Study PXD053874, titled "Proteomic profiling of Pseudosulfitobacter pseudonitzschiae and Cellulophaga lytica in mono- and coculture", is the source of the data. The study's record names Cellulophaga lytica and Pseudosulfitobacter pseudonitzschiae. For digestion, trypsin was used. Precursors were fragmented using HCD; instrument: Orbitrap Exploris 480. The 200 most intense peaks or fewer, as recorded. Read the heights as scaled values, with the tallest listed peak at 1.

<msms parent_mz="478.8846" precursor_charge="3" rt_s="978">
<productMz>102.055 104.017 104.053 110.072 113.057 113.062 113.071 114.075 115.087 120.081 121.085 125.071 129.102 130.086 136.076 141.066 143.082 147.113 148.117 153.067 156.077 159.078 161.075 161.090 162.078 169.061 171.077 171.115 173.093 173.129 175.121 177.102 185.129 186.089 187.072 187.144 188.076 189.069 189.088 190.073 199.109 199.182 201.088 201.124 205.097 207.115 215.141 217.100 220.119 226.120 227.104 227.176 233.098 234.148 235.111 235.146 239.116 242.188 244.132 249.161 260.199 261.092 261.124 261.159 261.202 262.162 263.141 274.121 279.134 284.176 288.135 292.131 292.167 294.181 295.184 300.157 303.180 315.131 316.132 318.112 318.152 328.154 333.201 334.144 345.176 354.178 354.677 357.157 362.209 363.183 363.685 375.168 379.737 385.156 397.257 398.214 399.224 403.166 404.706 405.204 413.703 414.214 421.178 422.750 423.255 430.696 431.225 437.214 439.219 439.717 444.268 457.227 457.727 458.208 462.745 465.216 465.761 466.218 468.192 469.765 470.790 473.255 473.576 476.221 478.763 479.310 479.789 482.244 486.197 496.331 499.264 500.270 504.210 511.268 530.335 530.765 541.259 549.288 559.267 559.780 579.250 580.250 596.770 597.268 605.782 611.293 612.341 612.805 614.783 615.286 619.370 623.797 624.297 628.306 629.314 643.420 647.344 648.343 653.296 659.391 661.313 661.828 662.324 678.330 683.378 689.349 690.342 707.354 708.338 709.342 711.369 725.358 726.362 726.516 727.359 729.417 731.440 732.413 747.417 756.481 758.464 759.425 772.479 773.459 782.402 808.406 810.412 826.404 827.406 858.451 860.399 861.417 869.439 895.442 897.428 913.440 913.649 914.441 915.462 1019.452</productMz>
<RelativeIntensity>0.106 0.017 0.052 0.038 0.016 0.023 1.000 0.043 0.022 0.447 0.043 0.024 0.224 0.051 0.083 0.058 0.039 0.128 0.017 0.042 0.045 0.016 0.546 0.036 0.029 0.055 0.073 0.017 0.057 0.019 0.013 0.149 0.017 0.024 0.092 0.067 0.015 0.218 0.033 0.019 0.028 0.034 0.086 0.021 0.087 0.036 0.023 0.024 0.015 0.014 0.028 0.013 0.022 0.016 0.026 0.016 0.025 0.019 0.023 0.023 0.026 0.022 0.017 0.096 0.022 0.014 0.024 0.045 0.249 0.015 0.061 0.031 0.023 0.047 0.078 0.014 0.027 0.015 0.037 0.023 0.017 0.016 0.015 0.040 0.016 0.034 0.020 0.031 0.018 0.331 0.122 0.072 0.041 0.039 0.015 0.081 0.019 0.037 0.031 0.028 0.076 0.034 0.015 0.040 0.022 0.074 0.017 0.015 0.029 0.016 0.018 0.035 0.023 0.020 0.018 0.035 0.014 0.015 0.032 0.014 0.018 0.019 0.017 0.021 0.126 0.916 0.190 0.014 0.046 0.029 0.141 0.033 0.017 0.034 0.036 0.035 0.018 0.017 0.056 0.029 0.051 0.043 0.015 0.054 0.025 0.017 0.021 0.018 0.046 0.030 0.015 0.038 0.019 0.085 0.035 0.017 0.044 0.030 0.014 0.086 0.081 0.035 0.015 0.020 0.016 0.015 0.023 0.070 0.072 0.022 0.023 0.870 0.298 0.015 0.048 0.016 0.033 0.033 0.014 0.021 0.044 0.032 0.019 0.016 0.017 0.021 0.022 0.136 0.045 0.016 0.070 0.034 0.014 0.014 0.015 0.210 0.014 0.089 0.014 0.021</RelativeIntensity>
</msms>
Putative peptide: GMEGFSTPETHNK 99%
Modified residues: none
Elemental formula: C60H91N17O22S
Theoretical neutral mass: 1433.6245 Da
Intensity explained: 49%
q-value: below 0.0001
Organism: Cellulophaga lytica
Measured neutral mass: 1433.632 Da
Residues whose order the peaks leave open: G1-M2, G4-F5
Peaks accounted for:
147.113 → y1
261.159 → y2
398.214 → y3
499.264 → y4
628.306 → y5
725.358 → y6
363.183 → y6²⁺
826.404 → y7
413.703 → y7²⁺
913.440 → y8
457.227 → y8²⁺
559.267 → y10²⁺
623.797 → y11²⁺
189.069 → b2
318.112 → b3
129.102 → y1-H2O
130.086 → y1-NH3
244.132 → y2-NH3
707.354 → y6-H2O
708.338 → y6-NH3
354.178 → y6-H2O²⁺
808.406 → y7-H2O
404.706 → y7-H2O²⁺
614.783 → y11-H2O²⁺
161.075 → a2
159.078 → int(EG-CO)
169.061 → int(EG-H2O)
171.077 → int(ST-H2O)
171.115 → int(TP-CO)
177.102 → int(GF-CO)
187.072 → int(EG)
189.088 → int(ST)
199.109 → int(TP)
205.097 → int(GF)
227.104 → int(PE)
239.116 → int(TH)
261.092 → int(ME)
274.121 → int(GFS-H2O)
292.131 → int(GFS)
328.154 → int(TPE)
579.250 → int(PETHN)
102.055 → immonium E
104.053 → immonium M
110.072 → immonium H
120.081 → immonium F
121.085 → immonium F M+1
148.117 → y1 M+1
162.078 → a2 M+1
188.076 → int(EG) M+1
190.073 → b2 M+1
262.162 → y2 M+1
354.677 → y6-H2O²⁺ M+1
363.685 → y6²⁺ M+1
405.204 → y7-H2O²⁺ M+1
457.727 → y8²⁺ M+1
500.270 → y4 M+1
615.286 → y11-H2O²⁺ M+1
624.297 → y11²⁺ M+1
629.314 → y5 M+1
709.342 → y6-NH3 M+1
726.362 → y6 M+1
727.359 → y6 M+2
827.406 → y7 M+1
914.441 → y8 M+1